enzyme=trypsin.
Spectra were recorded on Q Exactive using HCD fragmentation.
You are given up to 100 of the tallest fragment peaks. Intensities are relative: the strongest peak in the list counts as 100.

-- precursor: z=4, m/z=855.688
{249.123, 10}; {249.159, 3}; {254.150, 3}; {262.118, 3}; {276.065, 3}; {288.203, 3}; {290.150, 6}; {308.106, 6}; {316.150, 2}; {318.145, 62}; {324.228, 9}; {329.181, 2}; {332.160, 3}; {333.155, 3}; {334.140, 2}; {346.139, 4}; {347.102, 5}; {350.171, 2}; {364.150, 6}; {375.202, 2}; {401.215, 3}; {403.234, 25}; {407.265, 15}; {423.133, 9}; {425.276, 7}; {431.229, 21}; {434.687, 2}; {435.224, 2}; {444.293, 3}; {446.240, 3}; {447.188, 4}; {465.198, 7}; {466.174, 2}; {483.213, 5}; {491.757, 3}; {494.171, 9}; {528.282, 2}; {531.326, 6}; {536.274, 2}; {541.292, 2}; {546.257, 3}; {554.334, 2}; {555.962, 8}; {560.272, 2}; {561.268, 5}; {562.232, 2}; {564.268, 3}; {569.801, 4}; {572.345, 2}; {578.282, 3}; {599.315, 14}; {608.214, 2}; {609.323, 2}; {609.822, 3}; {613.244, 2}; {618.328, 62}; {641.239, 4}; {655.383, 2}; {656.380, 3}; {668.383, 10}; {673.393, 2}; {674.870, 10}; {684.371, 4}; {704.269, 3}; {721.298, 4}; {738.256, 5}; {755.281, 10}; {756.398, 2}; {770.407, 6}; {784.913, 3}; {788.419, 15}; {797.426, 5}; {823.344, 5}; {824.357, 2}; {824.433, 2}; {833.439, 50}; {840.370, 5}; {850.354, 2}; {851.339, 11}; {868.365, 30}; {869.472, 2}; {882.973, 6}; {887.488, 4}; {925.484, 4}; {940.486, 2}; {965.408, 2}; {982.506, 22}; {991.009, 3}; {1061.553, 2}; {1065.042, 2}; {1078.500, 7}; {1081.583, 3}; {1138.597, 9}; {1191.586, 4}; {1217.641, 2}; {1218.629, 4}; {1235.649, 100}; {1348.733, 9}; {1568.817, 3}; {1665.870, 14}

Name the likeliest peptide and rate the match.
FC(cam)DAFNIPIITFTDVPGYLPGVGQEHSGVIR
Estimated confidence: firm

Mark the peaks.
| m/z | ion |
|---|---|
| 249.123 | internal TF |
| 254.150 | internal VPG |
| 262.118 | internal FN |
| 276.065 | internal C(cam)D |
| 288.203 | y2 |
| 308.106 | b2 |
| 316.150 | internal TDV |
| 318.145 | internal PGY |
| 324.228 | internal IPI |
| 332.160 | internal TFT-H2O |
| 333.155 | internal AFN |
| 334.140 | internal DAF |
| 346.139 | internal FTD-H2O |
| 347.102 | internal C(cam)DA |
| 350.171 | internal TFT |
| 364.150 | internal FTD |
| 375.202 | internal FNI |
| 423.133 | b3 |
| 425.276 | internal PIIT |
| 431.229 | internal PGYL |
| 444.293 | y4 |
| 446.240 | internal AFNI |
| 465.198 | internal TFTD |
| 466.174 | a4 |
| 491.757 | y9++ |
| 494.171 | b4 |
| 528.282 | internal PGYLP |
| 531.326 | y5 |
| 541.292 | y10++ |
| 555.962 | y16+++ |
| 569.801 | y11++ |
| 572.345 | internal PIITF |
| 609.323 | y12-H2O++ |
| 609.822 | y12-H2O++ iso1 |
| 613.244 | a5 |
| 618.328 | y12++ |
| 641.239 | b5 |
| 668.383 | y6 |
| 673.393 | internal PIITFT |
| 674.870 | y13++ |
| 738.256 | b6-NH3 |
| 755.281 | b6 |
| 756.398 | y14++ |
| 784.913 | y15++ |
| 797.426 | y7 |
| 824.433 | y16-H2O++ |
| 833.439 | y16++ |
| 840.370 | a7 |
| 850.354 | b7-H2O |
| 851.339 | b7-NH3 |
| 868.365 | b7 |
| 882.973 | y17++ |
| 925.484 | y8 |
| 940.486 | y18++ |
| 982.506 | y9 |
| 991.009 | y19++ |
| 1078.500 | b9 |
| 1081.583 | y10 |
| 1138.597 | y11 |
| 1191.586 | b10 |
| 1217.641 | y12-H2O |
| 1218.629 | y12-NH3 |
| 1235.649 | y12 |
| 1348.733 | y13 |
| 1568.817 | y15 |
| 1665.870 | y16 |

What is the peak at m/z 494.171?
The peak at m/z 494.171 comes from b4, that is, the first 4 residues (FCDA), charge 1+.

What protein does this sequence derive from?
Carboxyl transferase (Cthe_0699, A3DDA5, Acetivibrio thermocellus), residues 349 to 379.

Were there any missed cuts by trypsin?
Missed cleavages: none.